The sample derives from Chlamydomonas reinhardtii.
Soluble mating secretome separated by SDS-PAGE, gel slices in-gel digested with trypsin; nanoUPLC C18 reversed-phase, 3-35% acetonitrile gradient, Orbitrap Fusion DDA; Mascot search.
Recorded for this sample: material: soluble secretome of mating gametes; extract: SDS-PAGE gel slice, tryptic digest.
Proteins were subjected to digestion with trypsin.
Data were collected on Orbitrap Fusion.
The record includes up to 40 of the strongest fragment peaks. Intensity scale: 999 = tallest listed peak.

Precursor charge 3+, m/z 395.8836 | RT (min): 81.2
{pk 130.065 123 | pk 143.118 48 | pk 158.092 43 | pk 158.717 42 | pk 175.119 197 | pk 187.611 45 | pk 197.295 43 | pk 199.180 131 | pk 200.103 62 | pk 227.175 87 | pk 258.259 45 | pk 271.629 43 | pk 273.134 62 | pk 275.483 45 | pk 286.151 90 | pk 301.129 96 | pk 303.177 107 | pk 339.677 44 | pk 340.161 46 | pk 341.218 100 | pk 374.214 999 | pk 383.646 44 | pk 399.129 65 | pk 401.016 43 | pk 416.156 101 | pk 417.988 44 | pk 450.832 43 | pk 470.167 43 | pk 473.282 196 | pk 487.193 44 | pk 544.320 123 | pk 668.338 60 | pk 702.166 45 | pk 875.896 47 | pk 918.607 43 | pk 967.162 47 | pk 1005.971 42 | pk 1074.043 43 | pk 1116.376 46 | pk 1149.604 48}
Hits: {"LINWDAVAQR": "very strong, 99%"}
Modifications: none | Formula: C53H84N16O15 | Theoretical neutral mass: 1184.6302 Da | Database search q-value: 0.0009
Peak annotations: y(3) at 374.21, y(1) at 175.12, y(4) at 473.28, a(2) at 199.18, y(5) at 544.32, y(2) at 303.18, int(NWD) at 416.16, b(3) at 341.22, int(NW) at 301.13, y(2)-NH3 at 286.15, b(2) at 227.18, int(NW-CO) at 273.13, int(AQ) at 200.10, y(3)++ at 187.61, int(NWDA) at 487.19, y(1)-NH3 at 158.09